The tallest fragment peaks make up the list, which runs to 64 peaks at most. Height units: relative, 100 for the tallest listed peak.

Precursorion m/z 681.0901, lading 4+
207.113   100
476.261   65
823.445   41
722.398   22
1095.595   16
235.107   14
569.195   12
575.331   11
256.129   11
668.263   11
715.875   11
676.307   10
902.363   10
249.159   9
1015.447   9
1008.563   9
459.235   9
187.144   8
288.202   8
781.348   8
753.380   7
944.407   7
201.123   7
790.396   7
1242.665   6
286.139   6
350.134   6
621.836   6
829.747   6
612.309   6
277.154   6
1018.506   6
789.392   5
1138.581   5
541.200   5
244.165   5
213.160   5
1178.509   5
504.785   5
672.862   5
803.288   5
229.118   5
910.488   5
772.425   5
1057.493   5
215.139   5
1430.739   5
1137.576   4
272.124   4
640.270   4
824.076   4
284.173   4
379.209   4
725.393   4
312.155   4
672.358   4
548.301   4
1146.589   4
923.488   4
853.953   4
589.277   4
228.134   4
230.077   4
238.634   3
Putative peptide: SFDNSDHVIYLSTFSK(cam)TFVPGFR
Estimated confidence: probable
Molecular formula: C126H181N31O37 | Monoisotopic mass: 2720.3235 Da | Error: +2.9 ppm | Intensity explained: 69% | Bonds covered: 16 of 22 | Taxon: Coprothermobacter proteolyticus | Precursor neutral mass: 2720.331 Da | Order taken from the database: S1-F2, N4-H7, G21-R23
Ion assignments: y3 at 379.209 | y4 at 476.261 | y4^2+ at 238.634 | y5 at 575.331 | y6 at 722.398 | y7 at 823.445 | y8 at 1008.563 | y8^2+ at 504.785 | y9 at 1095.595 | y9^2+ at 548.301 | y10 at 1242.665 | y10^2+ at 621.836 | y11^2+ at 672.358 | y12 at 1430.739 | y12^2+ at 715.875 | y14^2+ at 853.953 | y15^2+ at 910.488 | y21^3+ at 829.747 | b2 at 235.107 | b3 at 350.134 | b7 at 803.288 | b8 at 902.363 | b9 at 1015.447 | b10 at 1178.509 | y4-NH3 at 459.235 | a2 at 207.113 | int LS at 201.123 | int VI at 213.160 | int DN at 230.077 | int IY-CO at 249.159 | int IY at 277.154 | y11^2+ M+1 at 672.862

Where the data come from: Proteins were subjected to digestion with trypsin. Spectra were acquired by HCD fragmentation; the instrument was Q Exactive.